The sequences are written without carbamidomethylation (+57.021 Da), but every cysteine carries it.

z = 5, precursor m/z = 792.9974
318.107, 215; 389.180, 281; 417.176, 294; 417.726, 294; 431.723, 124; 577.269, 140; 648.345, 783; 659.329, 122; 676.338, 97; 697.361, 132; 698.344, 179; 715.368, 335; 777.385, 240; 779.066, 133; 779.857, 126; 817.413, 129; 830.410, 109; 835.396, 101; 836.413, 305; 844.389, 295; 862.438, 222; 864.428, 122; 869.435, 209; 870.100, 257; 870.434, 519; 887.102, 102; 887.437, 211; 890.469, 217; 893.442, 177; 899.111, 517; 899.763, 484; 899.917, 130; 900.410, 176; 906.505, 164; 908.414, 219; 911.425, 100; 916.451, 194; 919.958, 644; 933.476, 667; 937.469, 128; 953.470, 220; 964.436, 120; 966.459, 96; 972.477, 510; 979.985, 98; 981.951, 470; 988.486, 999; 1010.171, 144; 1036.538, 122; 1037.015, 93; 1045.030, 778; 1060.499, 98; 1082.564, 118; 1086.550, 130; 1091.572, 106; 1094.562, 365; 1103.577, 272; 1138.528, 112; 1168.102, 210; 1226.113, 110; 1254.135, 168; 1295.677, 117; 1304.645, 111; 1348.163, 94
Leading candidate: SKVTANNFALGYSTGDFVLHTNVNDGREFGGLIYQR
Estimated confidence: 90%
Alternative assignments: n/a
Theoretical neutral mass: 3959.9555 Da
Intensity explained: 63%
Backbone bonds with an ion: 17 of 35
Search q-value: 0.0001
Taxon: Aedes aegypti
Neutral mass: 3959.951 Da
Peak labels:
* 431.723 = b8^2
* 648.345 = y11^2
* 659.329 = y17^3
* 697.361 = b7-H2O
* 698.344 = b7-NH3
* 715.368 = b7
* 779.066 = y20^3
* 817.413 = y21^3
* 836.413 = y22^3
* 862.438 = b8
* 869.435 = y15^2
* 870.100 = y23^3
* 870.434 = y23^3 M+1
* 899.111 = y24^3
* 916.451 = b9-NH3
* 919.958 = y16^2
* 933.476 = b9
* 953.470 = y25^3
* 972.477 = y26^3
* 979.985 = y17-NH3^2
* 988.486 = y17^2
* 1010.171 = y27^3
* 1045.030 = y18^2
* 1082.564 = y9
* 1086.550 = b11-NH3
* 1094.562 = y19^2
* 1103.577 = b11
* 1168.102 = y20^2
* 1254.135 = y22^2
* 1295.677 = y11
* 1304.645 = y23^2
* 1348.163 = y24^2

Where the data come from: The study covers Aedes aegypti and Dengue virus. The study looks for Aedes aegypti salivary gland proteins that bind dengue virus particles. Sucrose-purified DENV2 virions were incubated with or without salivary gland extract, re-purified on a sucrose gradient and analysed by LC-MS/MS in three biological replicates. Candidate binders were then tested by RNAi in cells and mosquitoes. Proteolysis was carried out with trypsin.